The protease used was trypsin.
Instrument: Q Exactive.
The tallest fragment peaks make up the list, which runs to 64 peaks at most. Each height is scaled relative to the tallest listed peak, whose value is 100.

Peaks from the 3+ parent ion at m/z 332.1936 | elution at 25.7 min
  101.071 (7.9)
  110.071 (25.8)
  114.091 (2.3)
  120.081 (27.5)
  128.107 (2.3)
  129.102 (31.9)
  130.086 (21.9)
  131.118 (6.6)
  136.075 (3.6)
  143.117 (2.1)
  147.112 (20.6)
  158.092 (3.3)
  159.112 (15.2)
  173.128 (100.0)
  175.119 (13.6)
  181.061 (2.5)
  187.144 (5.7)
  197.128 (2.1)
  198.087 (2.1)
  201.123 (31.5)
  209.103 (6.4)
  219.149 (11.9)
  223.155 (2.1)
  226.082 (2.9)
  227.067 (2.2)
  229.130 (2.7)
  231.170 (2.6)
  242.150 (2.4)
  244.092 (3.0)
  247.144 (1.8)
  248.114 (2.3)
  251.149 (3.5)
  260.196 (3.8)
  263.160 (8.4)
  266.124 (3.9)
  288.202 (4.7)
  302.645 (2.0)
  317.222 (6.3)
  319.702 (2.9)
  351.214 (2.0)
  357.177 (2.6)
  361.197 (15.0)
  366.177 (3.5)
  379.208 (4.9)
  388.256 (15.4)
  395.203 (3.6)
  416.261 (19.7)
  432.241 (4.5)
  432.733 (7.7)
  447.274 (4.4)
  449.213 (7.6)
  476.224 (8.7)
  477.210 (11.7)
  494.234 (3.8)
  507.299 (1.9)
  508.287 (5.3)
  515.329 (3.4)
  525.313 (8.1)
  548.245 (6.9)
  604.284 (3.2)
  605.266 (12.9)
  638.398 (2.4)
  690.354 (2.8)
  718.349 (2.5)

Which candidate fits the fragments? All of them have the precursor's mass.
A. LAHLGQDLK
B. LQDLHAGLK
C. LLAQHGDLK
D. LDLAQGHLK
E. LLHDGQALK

The answer is B.

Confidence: 99%
What each peak is:
immonium Q 101.071
immonium H 110.071
y1-H2O 129.102
y1-NH3 130.086
y1 147.112
y3(2+) 159.112
b2 242.150
y2 260.196
y5(2+) 263.160
int(HAG) 266.124
y6(2+) 319.702
b3 357.177
int(DLH) 366.177
int(LHAG) 379.208
y4 388.256
y8-H2O(2+) 432.241
y8-NH3(2+) 432.733
int(QDLH) 494.234
y5-NH3 508.287
y5 525.313
y6 638.398
b7-NH3 718.349